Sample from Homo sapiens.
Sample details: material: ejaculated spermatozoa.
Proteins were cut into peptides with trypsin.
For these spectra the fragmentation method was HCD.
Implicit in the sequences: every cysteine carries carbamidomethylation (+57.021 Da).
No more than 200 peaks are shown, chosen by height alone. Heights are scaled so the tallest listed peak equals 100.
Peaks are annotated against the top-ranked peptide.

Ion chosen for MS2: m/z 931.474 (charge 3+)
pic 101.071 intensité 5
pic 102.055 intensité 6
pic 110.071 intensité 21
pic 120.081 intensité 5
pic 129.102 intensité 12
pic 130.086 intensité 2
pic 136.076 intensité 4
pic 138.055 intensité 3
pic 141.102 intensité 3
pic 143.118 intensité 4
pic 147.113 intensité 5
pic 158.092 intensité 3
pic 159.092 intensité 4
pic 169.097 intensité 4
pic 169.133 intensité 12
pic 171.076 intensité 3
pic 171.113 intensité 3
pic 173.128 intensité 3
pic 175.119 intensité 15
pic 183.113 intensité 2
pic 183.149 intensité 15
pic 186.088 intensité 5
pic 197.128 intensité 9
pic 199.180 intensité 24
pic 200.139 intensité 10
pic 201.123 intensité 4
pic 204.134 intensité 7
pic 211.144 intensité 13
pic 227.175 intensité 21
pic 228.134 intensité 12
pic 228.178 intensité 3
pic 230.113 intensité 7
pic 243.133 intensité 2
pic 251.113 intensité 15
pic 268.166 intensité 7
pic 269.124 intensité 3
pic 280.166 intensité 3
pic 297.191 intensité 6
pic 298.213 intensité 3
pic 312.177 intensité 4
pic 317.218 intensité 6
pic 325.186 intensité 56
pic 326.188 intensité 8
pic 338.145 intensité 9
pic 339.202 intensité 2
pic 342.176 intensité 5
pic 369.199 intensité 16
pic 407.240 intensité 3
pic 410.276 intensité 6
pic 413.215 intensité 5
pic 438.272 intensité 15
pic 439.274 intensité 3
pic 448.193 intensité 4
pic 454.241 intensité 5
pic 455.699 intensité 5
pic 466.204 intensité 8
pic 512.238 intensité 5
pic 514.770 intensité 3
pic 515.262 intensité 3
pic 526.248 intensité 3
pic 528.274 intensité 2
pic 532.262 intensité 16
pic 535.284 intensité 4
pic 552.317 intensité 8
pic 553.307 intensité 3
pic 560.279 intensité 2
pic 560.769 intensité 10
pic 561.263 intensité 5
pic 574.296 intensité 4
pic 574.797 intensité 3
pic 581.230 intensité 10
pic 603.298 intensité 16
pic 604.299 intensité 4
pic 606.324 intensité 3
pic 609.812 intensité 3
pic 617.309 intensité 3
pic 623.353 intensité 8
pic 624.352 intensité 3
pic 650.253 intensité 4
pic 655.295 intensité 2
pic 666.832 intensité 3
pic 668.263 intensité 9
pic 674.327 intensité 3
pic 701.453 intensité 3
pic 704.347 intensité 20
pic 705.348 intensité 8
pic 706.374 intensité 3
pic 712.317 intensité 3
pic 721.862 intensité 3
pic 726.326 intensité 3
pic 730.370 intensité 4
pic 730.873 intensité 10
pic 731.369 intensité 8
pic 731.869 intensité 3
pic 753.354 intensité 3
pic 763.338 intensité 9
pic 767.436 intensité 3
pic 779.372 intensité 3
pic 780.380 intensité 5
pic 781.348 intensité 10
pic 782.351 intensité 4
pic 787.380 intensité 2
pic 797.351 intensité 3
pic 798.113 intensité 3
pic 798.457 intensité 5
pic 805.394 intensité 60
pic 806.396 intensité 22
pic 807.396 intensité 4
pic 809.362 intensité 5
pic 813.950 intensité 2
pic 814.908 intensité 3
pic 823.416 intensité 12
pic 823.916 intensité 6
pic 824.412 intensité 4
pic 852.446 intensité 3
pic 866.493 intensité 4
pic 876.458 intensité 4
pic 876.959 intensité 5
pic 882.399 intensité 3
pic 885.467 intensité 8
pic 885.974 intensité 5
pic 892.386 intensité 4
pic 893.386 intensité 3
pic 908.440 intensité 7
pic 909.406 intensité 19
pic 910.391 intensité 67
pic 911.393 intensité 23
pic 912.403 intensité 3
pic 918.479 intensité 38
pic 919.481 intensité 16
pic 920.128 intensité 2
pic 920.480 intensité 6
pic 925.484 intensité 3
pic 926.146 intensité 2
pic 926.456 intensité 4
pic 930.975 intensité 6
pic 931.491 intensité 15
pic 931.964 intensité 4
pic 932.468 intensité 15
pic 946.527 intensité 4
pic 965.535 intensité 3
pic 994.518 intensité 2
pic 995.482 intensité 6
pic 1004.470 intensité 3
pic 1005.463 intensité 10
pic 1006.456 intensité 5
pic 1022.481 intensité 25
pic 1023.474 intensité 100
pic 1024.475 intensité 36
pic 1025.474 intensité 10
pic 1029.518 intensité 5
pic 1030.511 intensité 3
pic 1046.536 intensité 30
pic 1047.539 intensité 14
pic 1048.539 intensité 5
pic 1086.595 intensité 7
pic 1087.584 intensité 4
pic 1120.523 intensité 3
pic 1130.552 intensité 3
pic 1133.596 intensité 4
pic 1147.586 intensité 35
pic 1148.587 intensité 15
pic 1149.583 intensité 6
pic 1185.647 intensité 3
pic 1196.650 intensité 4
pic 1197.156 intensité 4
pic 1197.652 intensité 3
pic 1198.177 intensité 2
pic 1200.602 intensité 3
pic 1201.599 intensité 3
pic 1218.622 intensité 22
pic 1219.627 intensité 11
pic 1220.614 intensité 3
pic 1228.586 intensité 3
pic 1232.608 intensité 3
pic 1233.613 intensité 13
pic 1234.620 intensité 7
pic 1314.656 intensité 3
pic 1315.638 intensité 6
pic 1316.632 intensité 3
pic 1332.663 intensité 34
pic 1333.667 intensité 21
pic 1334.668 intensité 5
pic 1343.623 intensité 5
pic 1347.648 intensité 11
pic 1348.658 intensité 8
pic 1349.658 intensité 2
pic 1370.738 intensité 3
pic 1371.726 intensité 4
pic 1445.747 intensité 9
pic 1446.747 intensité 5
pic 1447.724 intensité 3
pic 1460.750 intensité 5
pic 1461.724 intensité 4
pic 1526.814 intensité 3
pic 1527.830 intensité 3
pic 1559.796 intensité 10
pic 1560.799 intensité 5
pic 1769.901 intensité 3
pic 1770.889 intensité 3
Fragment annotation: Imm-Q at 101.071 | Imm-E at 102.055 | Imm-H at 110.071 | Imm-Y at 136.076 | y1-NH3 at 158.092 | int(SL-CO) at 173.128 | y1 at 175.119 | int(SL-H2O) at 183.113 | int(LP-CO) at 183.149 | int(NA) at 186.088 | int(IN-CO) at 200.139 | int(SL) at 201.123 | int(LP) at 211.144 | int(IN) at 228.134 | int(TQ) at 230.113 | int(LE) at 243.133 | y2 at 312.177 | int(PIN) at 325.186 | int(PIN) isotope at 326.188 | int(NIN) at 342.176 | y3 at 369.199 | int(NINA) at 413.215 | int(LPIN) at 438.272 | int(LPIN) isotope at 439.274 | b8^2 at 455.699 | y9-H2O^2 at 514.770 | y9-NH3^2 at 515.262 | y4 at 532.262 | int(PININ) at 552.317 | b10^2 at 560.769 | y10^2 at 574.296 | y10^2 isotope at 574.797 | y5 at 603.298 | y5 isotope at 604.299 | y11^2 at 609.812 | b11^2 at 617.309 | int(PININA) at 623.353 | int(PININA) isotope at 624.352 | y12^2 at 666.832 | b12^2 at 674.327 | y6 at 704.347 | y6 isotope at 705.348 | b13^2 at 730.873 | b13^2 isotope at 731.369 | b13^2 2nd isotope at 731.869 | b7-H2O at 763.338 | b7 at 781.348 | b7 isotope at 782.351 | y7-H2O at 787.380 | y7 at 805.394 | y7 isotope at 806.396 | y7 2nd isotope at 807.396 | b15-NH3^2 at 814.908 | b15^2 at 823.416 | b15^2 isotope at 823.916 | b15^2 2nd isotope at 824.412 | y16-H2O^2 at 876.458 | y16-NH3^2 at 876.959 | a8 at 882.399 | y16^2 at 885.467 | y16^2 isotope at 885.974 | b8-H2O at 892.386 | b8-H2O isotope at 893.386 | b8 at 910.391 | b8 isotope at 911.393 | b8 2nd isotope at 912.403 | y8 at 918.479 | y8 isotope at 919.481 | y8 2nd isotope at 920.480 | b18^2 at 994.518 | a9 at 995.482 | b9-H2O at 1005.463 | b9 at 1023.474 | b9 isotope at 1024.475 | b9 2nd isotope at 1025.474 | y9-NH3 at 1029.518 | y9 at 1046.536 | y9 isotope at 1047.539 | y9 2nd isotope at 1048.539 | y10-NH3 at 1130.552 | y10 at 1147.586 | y10 isotope at 1148.587 | y10 2nd isotope at 1149.583 | y11-H2O at 1200.602 | y11-H2O isotope at 1201.599 | y11 at 1218.622 | y11 isotope at 1219.627 | b23-NH3^2 at 1232.608 | b11 at 1233.613 | b11 isotope at 1234.620 | y12-H2O at 1314.656 | y12-NH3 at 1315.638 | y12-NH3 isotope at 1316.632 | y12 at 1332.663 | y12 isotope at 1333.667 | y12 2nd isotope at 1334.668 | b12 at 1347.648 | b12 isotope at 1348.658 | b12 2nd isotope at 1349.658 | y13 at 1445.747 | y13 isotope at 1446.747 | b13 at 1460.750 | y14 at 1559.796 | y14 isotope at 1560.799
First choice: [Carbamyl]-AHSQNSLELPININATQITTAYGHR, very strong, 99%
Modifications: carbamylation on the N-terminus
Chemical formula: C119H190N38O40
Theoretical neutral mass: 2791.4002 Da
Explained intensity: 70%
Bonds covered: 18 of 24
Protein's organism: Homo sapiens
Residues whose order the peaks leave open: A1-L7